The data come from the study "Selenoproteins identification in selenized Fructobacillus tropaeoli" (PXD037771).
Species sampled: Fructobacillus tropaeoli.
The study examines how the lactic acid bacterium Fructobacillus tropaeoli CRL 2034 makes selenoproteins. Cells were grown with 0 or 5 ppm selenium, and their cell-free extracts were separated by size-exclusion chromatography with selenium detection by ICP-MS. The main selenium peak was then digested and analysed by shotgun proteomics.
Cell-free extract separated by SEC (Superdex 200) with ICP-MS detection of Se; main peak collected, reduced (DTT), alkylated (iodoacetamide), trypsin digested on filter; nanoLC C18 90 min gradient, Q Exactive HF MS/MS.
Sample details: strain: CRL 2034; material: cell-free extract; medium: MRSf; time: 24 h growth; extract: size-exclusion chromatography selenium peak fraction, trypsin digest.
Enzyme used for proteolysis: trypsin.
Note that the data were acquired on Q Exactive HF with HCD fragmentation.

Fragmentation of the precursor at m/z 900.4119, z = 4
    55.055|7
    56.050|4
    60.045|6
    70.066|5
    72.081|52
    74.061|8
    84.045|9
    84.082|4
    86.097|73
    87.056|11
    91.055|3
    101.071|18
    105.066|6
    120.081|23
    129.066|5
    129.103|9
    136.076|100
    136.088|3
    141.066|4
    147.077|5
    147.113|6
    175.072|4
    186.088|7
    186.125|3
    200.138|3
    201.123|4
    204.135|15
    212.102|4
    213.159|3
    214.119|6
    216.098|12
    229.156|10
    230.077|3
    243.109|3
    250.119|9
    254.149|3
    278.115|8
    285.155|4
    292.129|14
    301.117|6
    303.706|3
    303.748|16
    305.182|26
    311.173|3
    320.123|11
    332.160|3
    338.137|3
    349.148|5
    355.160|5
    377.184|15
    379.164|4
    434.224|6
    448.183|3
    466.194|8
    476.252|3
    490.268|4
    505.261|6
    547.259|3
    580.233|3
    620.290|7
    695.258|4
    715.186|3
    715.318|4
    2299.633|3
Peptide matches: {"SSYQNDTNLGTTFDNAVNYVLGQYGQQDAETGK": "90%"}
Modified residues: none; Theoretical neutral mass: 3597.6132 Da; Mass error: +1.5 ppm; Share of listed intensity explained: 84%; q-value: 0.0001; Protein match: Gram-positive cocci surface proteins LPxTG domain-containing protein (R53137_KAKDMLNK_01483, A0ABM9N162); Protein positions: 231-263; Observed mass: 3597.618 Da
Peaks accounted for: 60.045: a1, 72.081: V immonium, 74.061: y1++, 84.045: E-H2O immonium, 84.082: K-NH3 immonium, 86.097: L/I immonium, 87.056: N immonium, 101.071: Q immonium, 120.081: F immonium, 129.103: y1-H2O, 136.076: Y immonium, 147.077: a2, 147.113: y1, 175.072: b2, 186.088: internal NA, 186.125: y2-H2O, 204.135: y2, 213.159: internal VL, 214.119: internal VN, 216.098: internal TN, 230.077: internal ND, 243.109: internal QN, 250.119: internal NY-CO, 278.115: internal NY, 285.155: internal NLG, 292.129: internal YQ, 301.117: internal DNA, 305.182: y3, 320.123: b3-H2O, 338.137: b3, 349.148: internal GQY, 377.184: internal VNY, 379.164: internal SYQ, 434.224: y4, 448.183: b4-H2O, 466.194: b4, 476.252: internal VNYV, 490.268: internal NYVL, 505.261: y5, 580.233: b5, 620.290: y6, 695.258: b6